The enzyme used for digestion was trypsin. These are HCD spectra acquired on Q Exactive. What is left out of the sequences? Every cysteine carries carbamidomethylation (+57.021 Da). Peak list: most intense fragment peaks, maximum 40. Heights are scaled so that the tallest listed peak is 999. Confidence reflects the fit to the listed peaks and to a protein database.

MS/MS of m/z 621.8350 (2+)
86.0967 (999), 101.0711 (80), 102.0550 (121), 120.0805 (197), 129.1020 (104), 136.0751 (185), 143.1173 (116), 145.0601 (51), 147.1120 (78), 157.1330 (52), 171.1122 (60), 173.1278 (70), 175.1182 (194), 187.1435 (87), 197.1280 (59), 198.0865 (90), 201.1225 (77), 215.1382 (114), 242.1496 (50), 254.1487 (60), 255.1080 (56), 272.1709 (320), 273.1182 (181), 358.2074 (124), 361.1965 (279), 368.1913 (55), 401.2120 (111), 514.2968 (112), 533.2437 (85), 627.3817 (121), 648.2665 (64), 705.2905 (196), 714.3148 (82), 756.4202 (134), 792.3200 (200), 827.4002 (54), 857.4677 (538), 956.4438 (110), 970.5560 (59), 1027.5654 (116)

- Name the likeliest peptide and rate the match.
  GSAGITELLEPR (near certain, 99%)

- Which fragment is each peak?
  86.0967 immonium L/I
857.4677 y7
272.1709 y2
175.1182 y1
273.1182 b4
756.4202 y6
102.0550 immonium E
627.3817 y5
1027.5654 y9
143.1173 int GI-CO
215.1382 int IT
514.2968 y4
401.2120 y3
198.0865 b3-H2O
187.1435 int IT-CO
171.1122 int GI
970.5560 y8
197.1280 int IT-H2O
255.1080 b4-H2O
368.1913 b5-H2O
145.0601 b2
242.1496 int AGI

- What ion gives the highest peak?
  The ion immonium L/I gives the peak at m/z 86.0967; it corresponds to the immonium ion of leucine or isoleucine.

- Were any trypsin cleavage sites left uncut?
  None were missed.